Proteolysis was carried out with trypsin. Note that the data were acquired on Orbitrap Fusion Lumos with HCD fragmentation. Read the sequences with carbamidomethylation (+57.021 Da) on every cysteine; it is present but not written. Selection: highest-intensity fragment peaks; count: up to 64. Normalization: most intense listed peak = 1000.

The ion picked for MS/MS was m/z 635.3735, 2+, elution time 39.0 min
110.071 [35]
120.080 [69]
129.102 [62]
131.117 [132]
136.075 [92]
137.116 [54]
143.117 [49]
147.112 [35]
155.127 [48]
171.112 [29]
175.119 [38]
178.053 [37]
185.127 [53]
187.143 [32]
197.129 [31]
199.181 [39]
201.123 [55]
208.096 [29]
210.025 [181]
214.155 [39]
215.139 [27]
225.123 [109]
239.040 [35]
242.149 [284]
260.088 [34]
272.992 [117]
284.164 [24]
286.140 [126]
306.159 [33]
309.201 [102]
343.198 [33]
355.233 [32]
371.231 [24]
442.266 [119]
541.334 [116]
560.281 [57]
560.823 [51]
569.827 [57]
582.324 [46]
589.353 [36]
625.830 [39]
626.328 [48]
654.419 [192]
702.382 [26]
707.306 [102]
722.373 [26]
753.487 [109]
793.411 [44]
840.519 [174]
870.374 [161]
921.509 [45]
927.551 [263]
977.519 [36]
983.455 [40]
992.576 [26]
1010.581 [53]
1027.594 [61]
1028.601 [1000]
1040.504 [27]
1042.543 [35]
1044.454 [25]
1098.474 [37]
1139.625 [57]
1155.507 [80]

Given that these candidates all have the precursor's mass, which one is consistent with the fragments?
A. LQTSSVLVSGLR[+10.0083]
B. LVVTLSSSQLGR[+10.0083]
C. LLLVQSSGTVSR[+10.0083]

Final answer: A, LQTSSVLVSGLR[+10.0083]. The counts of b and y ions that match are 11 for A, 4 for B and 3 for C.

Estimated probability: 99%
Fragment matches:
143.117 internal GL-CO
171.112 internal GL
185.127 y1
214.155 a2
225.123 b2-NH3
242.149 b2
343.198 b3
355.233 y3
442.266 y4
541.334 y5
569.827 y11-H2O++
654.419 y6
753.487 y7
840.519 y8
927.551 y9
1010.581 y10-H2O
1028.601 y10
1139.625 y11-NH3